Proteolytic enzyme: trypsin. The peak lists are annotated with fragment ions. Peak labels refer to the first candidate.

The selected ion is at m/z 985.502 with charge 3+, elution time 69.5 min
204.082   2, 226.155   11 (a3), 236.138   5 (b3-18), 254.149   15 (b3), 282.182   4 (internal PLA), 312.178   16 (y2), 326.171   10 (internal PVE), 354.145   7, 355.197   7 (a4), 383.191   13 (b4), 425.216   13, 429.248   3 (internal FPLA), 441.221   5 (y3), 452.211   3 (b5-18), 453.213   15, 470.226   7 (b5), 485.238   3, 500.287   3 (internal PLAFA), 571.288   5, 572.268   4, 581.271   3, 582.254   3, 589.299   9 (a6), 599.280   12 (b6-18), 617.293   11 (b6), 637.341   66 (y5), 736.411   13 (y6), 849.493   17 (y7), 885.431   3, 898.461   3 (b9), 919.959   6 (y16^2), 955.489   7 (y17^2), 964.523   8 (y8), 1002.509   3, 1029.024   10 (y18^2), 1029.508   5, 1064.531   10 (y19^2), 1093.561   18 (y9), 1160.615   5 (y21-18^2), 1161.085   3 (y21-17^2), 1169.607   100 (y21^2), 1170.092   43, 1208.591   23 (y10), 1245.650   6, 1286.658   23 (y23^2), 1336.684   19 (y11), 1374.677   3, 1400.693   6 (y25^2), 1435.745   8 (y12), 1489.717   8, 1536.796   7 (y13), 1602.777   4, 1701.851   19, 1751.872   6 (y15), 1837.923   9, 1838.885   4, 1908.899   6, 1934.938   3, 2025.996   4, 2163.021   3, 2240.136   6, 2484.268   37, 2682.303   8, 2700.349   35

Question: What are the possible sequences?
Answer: GPVESFPLAFASSQTVKDEDIVPVEHR, probability 99%